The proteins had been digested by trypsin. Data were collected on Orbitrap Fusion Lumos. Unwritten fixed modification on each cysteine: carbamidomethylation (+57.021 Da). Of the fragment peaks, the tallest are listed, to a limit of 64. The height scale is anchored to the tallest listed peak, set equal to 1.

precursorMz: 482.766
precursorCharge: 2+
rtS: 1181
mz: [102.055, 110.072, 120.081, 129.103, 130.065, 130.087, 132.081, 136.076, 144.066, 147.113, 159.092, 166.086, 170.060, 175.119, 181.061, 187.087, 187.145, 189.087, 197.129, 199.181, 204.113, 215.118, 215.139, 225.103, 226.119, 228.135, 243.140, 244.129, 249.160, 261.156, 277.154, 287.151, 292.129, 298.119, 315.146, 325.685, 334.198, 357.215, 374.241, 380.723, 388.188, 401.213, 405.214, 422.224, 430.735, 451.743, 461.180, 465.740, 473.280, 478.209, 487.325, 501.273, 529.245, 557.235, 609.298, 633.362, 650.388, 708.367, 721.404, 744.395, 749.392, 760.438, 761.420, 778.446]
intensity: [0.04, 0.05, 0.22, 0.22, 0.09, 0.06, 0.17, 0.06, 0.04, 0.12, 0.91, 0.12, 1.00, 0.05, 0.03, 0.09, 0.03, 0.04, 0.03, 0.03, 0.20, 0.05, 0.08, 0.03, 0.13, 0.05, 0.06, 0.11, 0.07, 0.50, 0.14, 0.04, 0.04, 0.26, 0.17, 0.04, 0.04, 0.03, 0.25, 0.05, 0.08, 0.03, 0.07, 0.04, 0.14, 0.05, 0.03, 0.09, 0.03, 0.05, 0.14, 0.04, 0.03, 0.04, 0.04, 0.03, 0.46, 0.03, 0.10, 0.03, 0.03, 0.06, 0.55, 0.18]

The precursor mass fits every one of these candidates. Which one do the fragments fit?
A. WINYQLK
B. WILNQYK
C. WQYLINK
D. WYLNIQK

C, WQYLINK. A count of matched b and y ions gives 2 for A, 2 for B, 8 for C and 2 for D.

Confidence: high, 99%
Interpreted peaks:
129.10 → y1-H2O
130.09 → y1-NH3
136.08 → Imm-Y
147.11 → y1
159.09 → Imm-W
228.14 → internal IN
244.13 → y2-NH3
249.16 → internal YL-CO
261.16 → y2
277.15 → internal YL
287.15 → a2
292.13 → internal QY
298.12 → b2-NH3
315.15 → b2
357.22 → y3-NH3
374.24 → y3
405.21 → internal QYL
461.18 → b3-NH3
478.21 → b3
487.33 → y4
633.36 → y5-NH3
650.39 → y5
761.42 → y6-NH3
778.45 → y6